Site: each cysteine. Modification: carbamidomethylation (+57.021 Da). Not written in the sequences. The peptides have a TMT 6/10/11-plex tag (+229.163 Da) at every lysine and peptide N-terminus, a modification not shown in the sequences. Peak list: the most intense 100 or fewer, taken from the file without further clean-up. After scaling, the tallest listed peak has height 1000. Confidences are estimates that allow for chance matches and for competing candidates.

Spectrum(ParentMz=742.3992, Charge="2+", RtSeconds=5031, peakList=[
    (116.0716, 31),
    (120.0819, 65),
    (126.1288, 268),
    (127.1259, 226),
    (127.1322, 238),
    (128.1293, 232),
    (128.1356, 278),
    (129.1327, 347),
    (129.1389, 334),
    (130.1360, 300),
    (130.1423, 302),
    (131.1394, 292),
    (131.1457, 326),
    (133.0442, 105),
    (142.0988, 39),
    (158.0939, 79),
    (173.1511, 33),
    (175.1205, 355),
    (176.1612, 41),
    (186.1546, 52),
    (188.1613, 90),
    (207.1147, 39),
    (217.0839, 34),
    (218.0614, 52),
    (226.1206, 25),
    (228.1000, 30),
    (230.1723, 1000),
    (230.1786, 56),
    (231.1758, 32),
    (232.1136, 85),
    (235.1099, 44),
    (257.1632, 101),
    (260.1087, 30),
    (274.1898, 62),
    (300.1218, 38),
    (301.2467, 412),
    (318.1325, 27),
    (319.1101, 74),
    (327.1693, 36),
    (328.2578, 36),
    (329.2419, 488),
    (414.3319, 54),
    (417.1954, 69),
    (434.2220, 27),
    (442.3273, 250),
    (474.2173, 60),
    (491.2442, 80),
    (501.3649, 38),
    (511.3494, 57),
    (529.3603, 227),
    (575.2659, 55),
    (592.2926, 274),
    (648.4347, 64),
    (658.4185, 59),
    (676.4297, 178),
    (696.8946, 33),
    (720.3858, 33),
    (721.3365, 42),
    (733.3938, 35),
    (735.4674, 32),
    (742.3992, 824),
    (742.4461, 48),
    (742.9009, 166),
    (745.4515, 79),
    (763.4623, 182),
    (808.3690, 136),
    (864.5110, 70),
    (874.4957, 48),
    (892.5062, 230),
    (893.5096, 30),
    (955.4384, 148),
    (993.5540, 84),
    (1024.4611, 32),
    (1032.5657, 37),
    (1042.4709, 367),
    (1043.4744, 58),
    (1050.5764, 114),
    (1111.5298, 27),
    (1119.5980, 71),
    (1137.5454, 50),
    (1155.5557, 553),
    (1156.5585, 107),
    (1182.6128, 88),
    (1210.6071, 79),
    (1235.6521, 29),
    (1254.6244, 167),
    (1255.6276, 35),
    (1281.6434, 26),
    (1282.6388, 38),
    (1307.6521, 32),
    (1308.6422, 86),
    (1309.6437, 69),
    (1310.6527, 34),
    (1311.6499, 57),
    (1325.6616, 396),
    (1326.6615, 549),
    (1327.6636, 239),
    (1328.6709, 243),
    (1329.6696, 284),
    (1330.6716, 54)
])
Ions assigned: 175.12 y1, 274.19 y2, 434.22 y3, 491.24 y4, 592.29 y5, 721.34 y6, 808.37 y7, 955.44 y8, 1042.47 y9, 1155.56 y10, 329.24 b1, 442.33 b2, 529.36 b3, 676.43 b4, 763.46 b5, 892.51 b6, 993.55 b7, 1050.58 b8, 1210.61 b9, 158.09 y1-NH3, 257.16 y2-NH3, 417.20 y3-NH3, 474.22 y4-NH3, 575.27 y5-NH3, 1024.46 y9-H2O, 1137.55 y10-H2O, 511.35 b3-H2O, 658.42 b4-H2O, 745.45 b5-H2O, 874.50 b6-H2O, 1032.57 b8-H2O, 301.25 a1, 414.33 a2, 501.36 a3, 648.43 a4, 735.47 a5, 864.51 a6, 1182.61 a9, 733.39 prec-H2O^2, 742.40 prec^2, 207.11 int(SF-CO), 217.08 int(SE), 218.06 int(GC), 232.11 int(CV-CO), 235.11 int(SF), 260.11 int(CV), 300.12 int(SET-H2O), 318.13 int(SET), 319.11 int(TGC), 120.08 immonium F, 133.04 immonium C(cam), 230.17 whole tag, 126.13 reporter, 127.13 reporter, 127.13 reporter, 128.13 reporter, 128.14 reporter, 129.13 reporter, 129.14 reporter, 130.14 reporter, 130.14 reporter, 131.14 reporter, 131.15 reporter, 231.18 whole tag+i, 742.90 prec^2+i, 893.51 b6+i, 1043.47 y9+i, 1156.56 y10+i
Top hit: VLSFSETGCVR
Conf.: confident
Other contenders: none in contention
Modifications: only the fixed ones
Calculated mass: 1482.7704 Da
Matched intensity: 79%
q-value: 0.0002
Taxon: Desulfitobacterium hafniense
Observed mass: 1482.784 Da
Stretches of unproven order: none

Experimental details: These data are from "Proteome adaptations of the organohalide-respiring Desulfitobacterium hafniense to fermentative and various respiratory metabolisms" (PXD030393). The sample material stems from Desulfitobacterium hafniense DCB-2. Experimental condition: strain: DCB-2; material: cells; extract: OFF-Gel peptide fraction; fraction: 07. Proteolysis was carried out with trypsin. Fragment spectra were generated by HCD and measured on Orbitrap Fusion Lumos.